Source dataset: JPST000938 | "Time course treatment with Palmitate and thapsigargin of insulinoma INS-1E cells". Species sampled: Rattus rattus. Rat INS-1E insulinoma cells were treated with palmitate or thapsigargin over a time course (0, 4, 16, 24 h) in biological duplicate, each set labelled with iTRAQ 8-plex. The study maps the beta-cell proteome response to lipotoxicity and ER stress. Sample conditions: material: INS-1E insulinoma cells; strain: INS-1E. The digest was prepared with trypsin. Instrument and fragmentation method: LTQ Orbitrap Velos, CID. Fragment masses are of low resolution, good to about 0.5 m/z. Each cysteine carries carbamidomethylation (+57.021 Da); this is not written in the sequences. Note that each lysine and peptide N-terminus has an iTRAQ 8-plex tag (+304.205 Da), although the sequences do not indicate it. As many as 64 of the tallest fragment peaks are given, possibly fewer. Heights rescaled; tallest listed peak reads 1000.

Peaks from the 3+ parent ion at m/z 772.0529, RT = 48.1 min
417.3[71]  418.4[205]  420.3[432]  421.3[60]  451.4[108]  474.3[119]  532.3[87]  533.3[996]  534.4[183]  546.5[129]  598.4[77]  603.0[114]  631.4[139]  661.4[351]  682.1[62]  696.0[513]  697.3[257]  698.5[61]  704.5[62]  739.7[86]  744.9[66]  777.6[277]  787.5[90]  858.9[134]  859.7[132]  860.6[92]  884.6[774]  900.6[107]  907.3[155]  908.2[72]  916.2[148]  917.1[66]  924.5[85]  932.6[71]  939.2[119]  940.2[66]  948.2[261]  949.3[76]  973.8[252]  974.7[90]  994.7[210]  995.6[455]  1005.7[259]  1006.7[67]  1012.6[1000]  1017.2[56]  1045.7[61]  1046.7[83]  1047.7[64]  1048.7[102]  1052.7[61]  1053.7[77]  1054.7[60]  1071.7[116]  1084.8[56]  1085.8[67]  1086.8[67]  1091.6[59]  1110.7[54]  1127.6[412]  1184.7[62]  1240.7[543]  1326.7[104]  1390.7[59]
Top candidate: DQREEELGEYYM(ox)K
Conf.: 99%
Formula: C86[13C]14H156N24[15N]2O34S
Monoisotopic mass: 2313.1408 Da
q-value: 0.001
Source protein: Transcription elongation factor SPT5 (Supt5h, A0A8I5ZR84)
Location: 130-142
Observed mass: 2313.137 Da
Order not fixed by the main ion series: Q2-R3
Annotation: 417.3 is b4 2+, 420.3 is b1, 421.3 is b1 iso1, 451.4 is y1, 546.5 is b6 2+, 598.4 is y2, 603.0 is b7 2+, 631.4 is b8 2+, 696.0 is b9 2+, 704.5 is b3, 777.6 is b10 2+, 858.9 is b11 2+, 924.5 is y4, 932.6 is b12 2+, 948.2 is y12 2+, 1053.7 is y5, 1054.7 is y5 iso1, 1091.6 is b6, 1110.7 is y6, 1390.7 is b9